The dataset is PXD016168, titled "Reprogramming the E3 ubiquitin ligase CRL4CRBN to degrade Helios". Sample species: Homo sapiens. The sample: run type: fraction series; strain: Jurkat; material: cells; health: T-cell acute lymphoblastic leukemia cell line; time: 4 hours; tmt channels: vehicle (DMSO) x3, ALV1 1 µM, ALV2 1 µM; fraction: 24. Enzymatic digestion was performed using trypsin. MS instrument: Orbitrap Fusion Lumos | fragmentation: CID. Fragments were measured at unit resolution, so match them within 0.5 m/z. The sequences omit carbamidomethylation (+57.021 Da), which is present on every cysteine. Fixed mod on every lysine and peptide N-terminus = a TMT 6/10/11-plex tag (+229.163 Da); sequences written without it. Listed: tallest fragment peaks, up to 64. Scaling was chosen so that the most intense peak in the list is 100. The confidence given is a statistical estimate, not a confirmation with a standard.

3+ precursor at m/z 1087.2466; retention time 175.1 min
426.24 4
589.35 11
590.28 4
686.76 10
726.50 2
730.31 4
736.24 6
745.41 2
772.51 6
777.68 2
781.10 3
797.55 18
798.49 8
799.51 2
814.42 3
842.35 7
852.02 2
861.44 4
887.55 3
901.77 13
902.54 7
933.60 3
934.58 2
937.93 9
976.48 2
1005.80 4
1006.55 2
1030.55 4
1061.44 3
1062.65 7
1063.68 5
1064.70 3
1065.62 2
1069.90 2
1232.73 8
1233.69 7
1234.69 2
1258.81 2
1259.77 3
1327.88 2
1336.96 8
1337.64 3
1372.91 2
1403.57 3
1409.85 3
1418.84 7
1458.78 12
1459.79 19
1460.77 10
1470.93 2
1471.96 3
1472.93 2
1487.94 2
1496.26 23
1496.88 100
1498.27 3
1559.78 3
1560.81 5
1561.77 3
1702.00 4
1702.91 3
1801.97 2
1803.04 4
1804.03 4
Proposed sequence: TAPVQAPPAPVIVTETPEPAMTSGVYRPPG
Match probability: 0.90
Alternatives: none found
PTMs: only the fixed ones | Formula: C144[13C]4H236N35[15N]O44S | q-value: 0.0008 | Observed mass: 3258.718 Da | Cleavage: one end was not made by the enzyme | Order taken from the database: T1-Q5, P7-A9, P10-V11, T14-E15, P17-E18, P19-M21, T22-S23, G24-V25, P28-G30
What each peak is:
- 426.24: y4
- 589.35: y5
- 590.28: y5+i
- 686.76: b12²⁺
- 726.50: b5
- 745.41: y7
- 797.55: b6
- 798.49: b6+i
- 814.42: y8-H2O
- 901.77: b16²⁺
- 933.60: y9
- 1005.80: b18-H2O²⁺
- 1062.65: b9
- 1063.68: b9+i
- 1232.73: y12
- 1233.69: y12+i
- 1258.81: b11
- 1458.78: y14
- 1470.93: b13
- 1496.26: b27²⁺
- 1559.78: y15
- 1801.97: b16